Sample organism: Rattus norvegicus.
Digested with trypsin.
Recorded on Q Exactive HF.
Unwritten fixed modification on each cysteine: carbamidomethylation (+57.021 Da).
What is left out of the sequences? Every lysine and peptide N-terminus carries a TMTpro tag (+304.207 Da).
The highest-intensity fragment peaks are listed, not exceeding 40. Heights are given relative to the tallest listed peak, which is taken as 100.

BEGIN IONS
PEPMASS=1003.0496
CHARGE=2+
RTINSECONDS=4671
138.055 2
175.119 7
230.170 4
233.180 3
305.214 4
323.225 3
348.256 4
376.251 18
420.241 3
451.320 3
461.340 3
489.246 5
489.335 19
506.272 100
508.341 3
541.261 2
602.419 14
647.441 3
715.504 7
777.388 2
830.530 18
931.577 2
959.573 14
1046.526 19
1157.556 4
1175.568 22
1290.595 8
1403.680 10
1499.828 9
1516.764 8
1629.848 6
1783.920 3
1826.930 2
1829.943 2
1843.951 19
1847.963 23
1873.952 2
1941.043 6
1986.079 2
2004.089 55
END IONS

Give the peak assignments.
175.12 -> y1, 305.21 -> cleaved tag, 348.26 -> a1, 376.25 -> b1, 461.34 -> a2, 489.25 -> y4-NH3, 489.34 -> b2, 506.27 -> y4, 541.26 -> PTAGVD internal, 602.42 -> b3, 715.50 -> b4, 777.39 -> y7, 830.53 -> b5, 931.58 -> a6, 959.57 -> b6, 1046.53 -> y10, 1157.56 -> y11-H2O, 1175.57 -> y11, 1290.60 -> y12, 1403.68 -> y13, 1499.83 -> b12, 1516.76 -> y14, 1629.85 -> y15

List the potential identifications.
#1 AIILDEPTAGVDPYAR (very strong)